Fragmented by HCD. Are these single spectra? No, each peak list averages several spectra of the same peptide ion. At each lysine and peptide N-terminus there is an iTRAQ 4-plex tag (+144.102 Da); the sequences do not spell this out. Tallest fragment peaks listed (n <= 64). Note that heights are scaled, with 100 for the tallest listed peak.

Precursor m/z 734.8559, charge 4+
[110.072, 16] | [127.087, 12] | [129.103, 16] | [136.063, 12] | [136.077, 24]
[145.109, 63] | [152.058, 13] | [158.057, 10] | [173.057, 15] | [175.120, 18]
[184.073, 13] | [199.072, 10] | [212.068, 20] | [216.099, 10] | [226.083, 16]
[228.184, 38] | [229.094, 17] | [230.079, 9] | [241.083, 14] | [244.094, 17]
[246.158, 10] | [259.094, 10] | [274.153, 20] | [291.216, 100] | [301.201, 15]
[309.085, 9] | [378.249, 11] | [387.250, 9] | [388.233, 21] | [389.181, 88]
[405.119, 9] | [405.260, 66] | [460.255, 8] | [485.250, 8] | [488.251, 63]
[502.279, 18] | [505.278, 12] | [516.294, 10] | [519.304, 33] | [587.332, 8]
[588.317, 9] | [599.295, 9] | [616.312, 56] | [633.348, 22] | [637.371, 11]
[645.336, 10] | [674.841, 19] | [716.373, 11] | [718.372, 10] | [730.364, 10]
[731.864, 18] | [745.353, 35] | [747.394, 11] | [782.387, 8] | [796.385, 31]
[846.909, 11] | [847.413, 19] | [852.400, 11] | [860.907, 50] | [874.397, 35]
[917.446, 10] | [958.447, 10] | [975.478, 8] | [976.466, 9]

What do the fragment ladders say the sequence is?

A neutral mass of 2935.394 Da follows from the precursor at m/z 734.8559 with charge 4+.

Starting from water plus a proton (19.018), the y series reads from the C-terminus:
y1 291.216: +272.198 = K(+144.10)
y2 405.260: +114.044 = N
y3 519.304: +114.044 = N
y4 633.348: +114.044 = N
y5 747.394: +114.046 = N
y7 975.478: +228.084 = a gap, perhaps M + P, or N + N
The last y ion falls 1960.92 short of MH+, which corresponds to a gap, not read here

b series, N-terminal end first, starting from the mass of a proton (1.007):
b1 274.153: +273.146 = E with the terminal +144.10
b2 389.181: +115.028 = D
b3 488.251: +99.070 = V
b4 616.312: +128.061 = Q
b5 745.353: +129.041 = E
b6 874.397: +129.044 = E

Given the precursor mass, the b ion at 874.397 and the y ion at 975.478 break bonds that are 1087.53 apart: a gap, not read here

These steps get as far as EDVQEE[1087.53 Da][228.084 Da]NNNNK, leaving the gaps open.

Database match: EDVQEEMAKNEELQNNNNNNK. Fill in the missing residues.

1087.53 = MAK(itraq4)NEELQ (calculated 1087.545)
228.084 = NN (calculated 228.086)
The peptide's calculated mass is 2935.394 Da.

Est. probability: 99%
Peaks accounted for: 291.216: y1, 405.260: y2, 519.304: y3, 633.348: y4, 747.394: y5, 975.478: y7, 274.153: b1, 389.181: b2, 488.251: b3, 616.312: b4, 745.353: b5, 874.397: b6, 674.841: b9^2, 731.864: b10^2, 796.385: b11^2, 860.907: b12^2, 917.446: b13^2, 387.250: y2-H2O, 388.233: y2-NH3, 502.279: y3-NH3, 958.447: y7-NH3, 852.400: b12-NH3^2, 246.158: a1, 460.255: a3, 588.317: a4, 730.364: precursor-H2O^4, 216.099: NE-CO internal, 226.083: NE-H2O internal, 229.094: NN internal, 241.083: EE-H2O internal, 244.094: NE internal, 259.094: EE internal, 516.294: KNE internal, 587.332: AKNE internal, 645.336: KNEE internal, 145.109: tag ion, 976.466: y7 M+1